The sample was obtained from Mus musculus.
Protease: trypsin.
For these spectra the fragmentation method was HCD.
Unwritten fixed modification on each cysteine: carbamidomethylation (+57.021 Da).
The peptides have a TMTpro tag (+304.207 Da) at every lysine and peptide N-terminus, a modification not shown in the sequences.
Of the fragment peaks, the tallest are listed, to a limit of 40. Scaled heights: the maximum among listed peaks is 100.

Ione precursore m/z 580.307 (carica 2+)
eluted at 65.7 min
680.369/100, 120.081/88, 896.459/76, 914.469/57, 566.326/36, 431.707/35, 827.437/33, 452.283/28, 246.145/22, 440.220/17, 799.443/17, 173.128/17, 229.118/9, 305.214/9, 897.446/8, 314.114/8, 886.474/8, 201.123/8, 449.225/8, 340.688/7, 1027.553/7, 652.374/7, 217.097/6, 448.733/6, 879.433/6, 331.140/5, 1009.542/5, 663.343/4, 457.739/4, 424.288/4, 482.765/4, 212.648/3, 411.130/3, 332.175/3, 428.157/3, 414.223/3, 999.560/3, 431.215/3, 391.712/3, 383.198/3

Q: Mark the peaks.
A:
m/z 246.145: y2
m/z 452.283: b1
m/z 566.326: b2
m/z 680.369: b3
m/z 827.437: b4
m/z 914.469: b5
m/z 1027.553: b6
m/z 229.118: y2-NH3
m/z 663.343: b3-NH3
m/z 896.459: b5-H2O
m/z 897.446: b5-NH3
m/z 1009.542: b6-H2O
m/z 424.288: a1
m/z 652.374: a3
m/z 799.443: a4
m/z 886.474: a5
m/z 999.560: a6
m/z 173.128: internal-SL-CO
m/z 201.123: internal-SL
m/z 120.081: imm. F
m/z 305.214: tag ion

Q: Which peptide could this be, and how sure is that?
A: FNNFSLN - 0.99

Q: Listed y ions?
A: y2.

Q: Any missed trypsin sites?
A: Count: 0.

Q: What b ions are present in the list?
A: b1, b2, b3, b4, b5 and b6.

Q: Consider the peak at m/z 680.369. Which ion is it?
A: Ion b3 is the peak at m/z 680.369: the first 3 residues (FNN), charge 1+.